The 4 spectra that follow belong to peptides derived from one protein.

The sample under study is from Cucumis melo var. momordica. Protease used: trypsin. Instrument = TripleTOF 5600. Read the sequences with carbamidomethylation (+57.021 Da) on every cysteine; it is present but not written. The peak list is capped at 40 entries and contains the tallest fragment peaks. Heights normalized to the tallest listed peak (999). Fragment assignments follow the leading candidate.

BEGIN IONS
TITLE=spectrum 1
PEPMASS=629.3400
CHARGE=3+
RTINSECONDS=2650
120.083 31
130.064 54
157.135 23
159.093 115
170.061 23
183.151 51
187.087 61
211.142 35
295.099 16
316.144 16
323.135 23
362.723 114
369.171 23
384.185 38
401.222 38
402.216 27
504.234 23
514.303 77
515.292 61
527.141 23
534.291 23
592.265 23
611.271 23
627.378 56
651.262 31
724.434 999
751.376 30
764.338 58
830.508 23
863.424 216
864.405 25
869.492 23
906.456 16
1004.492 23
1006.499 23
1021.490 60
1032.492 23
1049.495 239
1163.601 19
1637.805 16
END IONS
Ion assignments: 401.222 (y3), 514.303 (y4), 627.378 (y5), 724.434 (y6), 362.723 (y6 2+), 651.262 (b5), 764.338 (b6), 863.424 (b7), 1049.495 (b8), 384.185 (y3-NH3), 534.291 (internal KYEI), 159.093 (Imm-W)
Top hit: DDKYEIVWIPIIPER (prob. 99%)

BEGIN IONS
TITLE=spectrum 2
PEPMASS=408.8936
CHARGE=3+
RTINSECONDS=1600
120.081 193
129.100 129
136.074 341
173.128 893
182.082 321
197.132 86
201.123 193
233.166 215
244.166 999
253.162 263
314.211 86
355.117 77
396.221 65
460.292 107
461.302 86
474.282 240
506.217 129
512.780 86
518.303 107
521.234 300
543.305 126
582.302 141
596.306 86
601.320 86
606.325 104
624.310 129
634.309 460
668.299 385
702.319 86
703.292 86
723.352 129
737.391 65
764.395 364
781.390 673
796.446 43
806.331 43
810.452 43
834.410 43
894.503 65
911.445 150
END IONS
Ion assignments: 244.166 (y2), 601.320 (y6), 764.395 (y7), 911.445 (y8), 512.780 (y9 2+), 201.123 (b2), 314.211 (b3), 606.325 (b5-H2O), 173.128 (a2), 120.081 (Imm-F), 136.074 (Imm-Y)
Top hit: SILFYGGKDPK (prob. 95%)

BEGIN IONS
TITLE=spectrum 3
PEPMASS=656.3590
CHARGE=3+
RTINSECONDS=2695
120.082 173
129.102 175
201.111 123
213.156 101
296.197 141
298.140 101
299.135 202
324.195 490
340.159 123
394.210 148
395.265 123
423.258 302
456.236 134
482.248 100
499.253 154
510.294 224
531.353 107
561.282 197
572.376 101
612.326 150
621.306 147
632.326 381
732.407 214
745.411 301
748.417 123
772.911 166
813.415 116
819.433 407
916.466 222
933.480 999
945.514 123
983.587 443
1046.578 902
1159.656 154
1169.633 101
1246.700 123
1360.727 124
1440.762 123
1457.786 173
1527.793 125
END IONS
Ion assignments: 572.376 (y5), 732.407 (y6), 819.433 (y7), 933.480 (y8), 1046.578 (y9), 1159.656 (y10), 1246.700 (y11), 1360.727 (y12), 1457.786 (y13), 772.911 (y14 2+), 324.195 (b3), 423.258 (b4), 510.294 (b5), 129.102 (y1-H2O), 916.466 (y8-NH3), 1440.762 (y13-NH3), 1527.793 (y14-NH3), 296.197 (a3), 395.265 (a4), 299.135 (internal SPN)
Top hit: (-17.03)-QVIVSPNSLINSCLQAIK (prob. 99%)

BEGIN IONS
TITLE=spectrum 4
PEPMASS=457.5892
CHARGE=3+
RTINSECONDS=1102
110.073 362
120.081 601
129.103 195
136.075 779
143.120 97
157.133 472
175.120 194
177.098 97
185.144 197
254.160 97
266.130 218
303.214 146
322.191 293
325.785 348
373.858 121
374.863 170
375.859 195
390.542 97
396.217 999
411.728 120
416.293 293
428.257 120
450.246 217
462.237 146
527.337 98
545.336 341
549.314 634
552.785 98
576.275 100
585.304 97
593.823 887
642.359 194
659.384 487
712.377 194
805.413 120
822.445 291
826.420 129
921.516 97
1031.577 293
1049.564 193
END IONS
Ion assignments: 175.120 (y1), 303.214 (y2), 416.293 (y3), 545.336 (y4), 659.384 (y5), 822.445 (y6), 411.728 (y6 2+), 921.516 (y7), 1049.564 (y8), 593.823 (y9 2+), 396.217 (y9 3+), 322.191 (b3), 450.246 (b4), 549.314 (b5), 712.377 (b6), 826.420 (b7), 642.359 (y5-NH3), 805.413 (y6-NH3), 585.304 (y9-NH3 2+), 157.133 (a2), 110.073 (Imm-H), 136.075 (Imm-Y)
Top hit: AIHQVYNELKR (prob. 99%)

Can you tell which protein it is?
Protein SIEVE ELEMENT OCCLUSION B-like (E5676_scaffold216G001780, A0A5A7UNM6).

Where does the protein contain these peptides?
QVIVSPNSLINSCLQAIK (192-209), AIHQVYNELKR (366-376), DDKYEIVWIPIIPER (377-391), SILFYGGKDPK (500-510).

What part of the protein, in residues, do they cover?
55 out of 688 residues (8%).